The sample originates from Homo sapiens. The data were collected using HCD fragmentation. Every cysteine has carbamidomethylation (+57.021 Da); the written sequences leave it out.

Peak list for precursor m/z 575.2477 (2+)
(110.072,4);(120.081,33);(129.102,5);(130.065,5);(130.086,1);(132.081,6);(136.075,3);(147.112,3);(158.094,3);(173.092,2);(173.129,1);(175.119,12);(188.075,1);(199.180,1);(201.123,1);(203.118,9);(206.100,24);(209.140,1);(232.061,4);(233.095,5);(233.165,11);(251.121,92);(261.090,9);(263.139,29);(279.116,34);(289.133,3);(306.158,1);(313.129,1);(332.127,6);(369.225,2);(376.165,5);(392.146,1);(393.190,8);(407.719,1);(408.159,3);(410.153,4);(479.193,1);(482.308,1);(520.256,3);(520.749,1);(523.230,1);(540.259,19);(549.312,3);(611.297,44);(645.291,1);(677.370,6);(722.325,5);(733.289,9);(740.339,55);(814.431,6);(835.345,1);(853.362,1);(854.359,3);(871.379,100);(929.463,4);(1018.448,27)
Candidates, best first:
1) MFMEAFSMR	near certain
Modified residues: none | Calculated mass: 1148.4817 Da | Precursor mass error: -0.7 ppm | Intensity explained: 76% | Bonds covered: 8 of 8 | Measured neutral mass: 1148.481 Da
Annotated peaks:
(110.072,4) (n/a);(120.081,33) (immonium F);(129.102,5) (n/a);(130.065,5) (n/a);(130.086,1) (n/a);(132.081,6) (n/a);(136.075,3) (n/a);(147.112,3) (n/a);(158.094,3) (y1-NH3);(173.092,2) (n/a);(173.129,1) (n/a);(175.119,12) (y1);(188.075,1) (n/a);(199.180,1) (n/a);(201.123,1) (n/a);(203.118,9) (n/a);(206.100,24) (n/a);(209.140,1) (n/a);(232.061,4) (n/a);(233.095,5) (int(ME-CO));(233.165,11) (n/a);(251.121,92) (a2);(261.090,9) (int(ME));(263.139,29) (n/a);(279.116,34) (b2);(289.133,3) (y2-NH3);(306.158,1) (y2);(313.129,1) (n/a);(332.127,6) (int(MEA));(369.225,2) (n/a);(376.165,5) (y3-NH3);(392.146,1) (b3-H2O);(393.190,8) (y3);(407.719,1) (n/a);(408.159,3) (int(FME));(410.153,4) (b3);(479.193,1) (int(FMEA));(482.308,1) (n/a);(520.256,3) (n/a);(520.749,1) (n/a);(523.230,1) (y4-NH3);(540.259,19) (y4);(549.312,3) (n/a);(611.297,44) (y5);(645.291,1) (n/a);(677.370,6) (n/a);(722.325,5) (y6-H2O);(733.289,9) (n/a);(740.339,55) (y6);(814.431,6) (n/a);(835.345,1) (n/a);(853.362,1) (y7-H2O);(854.359,3) (y7-NH3);(871.379,100) (y7);(929.463,4) (n/a);(1018.448,27) (y8)